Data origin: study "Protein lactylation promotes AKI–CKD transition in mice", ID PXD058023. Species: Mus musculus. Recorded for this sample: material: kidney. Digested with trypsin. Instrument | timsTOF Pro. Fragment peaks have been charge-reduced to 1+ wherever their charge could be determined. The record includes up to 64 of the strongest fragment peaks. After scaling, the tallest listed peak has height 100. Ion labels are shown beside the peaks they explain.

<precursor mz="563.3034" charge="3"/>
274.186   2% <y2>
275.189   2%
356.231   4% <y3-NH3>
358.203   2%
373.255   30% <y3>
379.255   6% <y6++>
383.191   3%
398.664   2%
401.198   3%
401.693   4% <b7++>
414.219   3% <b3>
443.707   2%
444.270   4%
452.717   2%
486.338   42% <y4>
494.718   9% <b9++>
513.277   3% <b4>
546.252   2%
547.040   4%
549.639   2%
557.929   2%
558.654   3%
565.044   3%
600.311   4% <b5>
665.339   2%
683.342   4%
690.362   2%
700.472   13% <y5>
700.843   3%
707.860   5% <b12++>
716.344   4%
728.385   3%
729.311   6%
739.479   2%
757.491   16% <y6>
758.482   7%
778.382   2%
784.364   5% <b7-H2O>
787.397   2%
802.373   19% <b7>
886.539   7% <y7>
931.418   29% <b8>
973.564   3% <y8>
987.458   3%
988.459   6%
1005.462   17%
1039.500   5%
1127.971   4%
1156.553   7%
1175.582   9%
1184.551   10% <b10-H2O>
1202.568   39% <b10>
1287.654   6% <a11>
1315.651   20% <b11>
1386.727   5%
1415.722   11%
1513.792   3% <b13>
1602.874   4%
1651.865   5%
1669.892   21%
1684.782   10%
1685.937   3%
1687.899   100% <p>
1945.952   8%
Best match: LYHVSDSEGK[+86.0368]LVVR
Probability: 90%
Mods: hydroxyisobutyrylation on K10; Calculated mass: 1686.8941 Da; Matched intensity: 66%; Protein match: Villin-1 (Vil1, Q62468); Location: 255-268; Organism: Mus musculus; Observed mass: 1686.888 Da